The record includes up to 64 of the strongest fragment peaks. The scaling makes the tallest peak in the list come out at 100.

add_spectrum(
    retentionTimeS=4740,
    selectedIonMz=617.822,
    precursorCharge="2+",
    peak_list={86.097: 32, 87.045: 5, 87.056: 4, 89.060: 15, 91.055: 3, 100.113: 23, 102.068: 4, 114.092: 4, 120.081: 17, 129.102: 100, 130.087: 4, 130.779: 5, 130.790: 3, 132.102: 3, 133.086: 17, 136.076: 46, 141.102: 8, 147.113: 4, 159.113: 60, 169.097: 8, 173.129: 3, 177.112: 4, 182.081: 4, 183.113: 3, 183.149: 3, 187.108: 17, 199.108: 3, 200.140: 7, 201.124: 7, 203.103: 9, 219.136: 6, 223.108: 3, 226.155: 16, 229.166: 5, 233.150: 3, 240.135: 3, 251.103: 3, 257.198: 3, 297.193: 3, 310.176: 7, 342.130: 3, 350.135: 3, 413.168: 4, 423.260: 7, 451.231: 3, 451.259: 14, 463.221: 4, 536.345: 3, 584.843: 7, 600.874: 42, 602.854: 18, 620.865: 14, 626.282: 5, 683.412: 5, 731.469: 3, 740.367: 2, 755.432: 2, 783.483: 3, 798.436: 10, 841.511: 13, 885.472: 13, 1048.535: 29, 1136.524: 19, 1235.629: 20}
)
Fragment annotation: y1-H2O 129.102, a2 159.113, imm Y 136.076, imm L/I 86.097, y8 1048.535, imm F 120.081, b2 187.108, y7 885.472, y6 798.436, b2-H2O 169.097, y3 423.260, y2 310.176, y5 683.412, y1 147.113, y1-NH3 130.087, internal SDFL 463.221, y4 536.345, internal SDF 350.135
Proposed peptides:
* SVYSDFLLYK, 99%
Elemental formula: C60H87N11O17; Calculated monoisotopic mass: 1233.6281 Da; Explained intensity: 51%; Backbone bonds with an ion: 8 of 9; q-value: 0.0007; Protein: Cathepsin B (CTSB, P07858); Position in protein: 254-263; Taxon: Homo sapiens; Neutral mass: 1233.629 Da; Residues the ladder does not order: S1-V2

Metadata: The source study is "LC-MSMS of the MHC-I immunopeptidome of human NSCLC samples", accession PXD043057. The sample material stems from Homo sapiens. Experimental condition: material: lung tumor tissue; clinical group: non-small cell lung carcinoma; extract: MHC class I immunoprecipitation (W6/32), eluted peptides. The peptides were measured without protease digestion. Mass spectrometer used: orbitrap.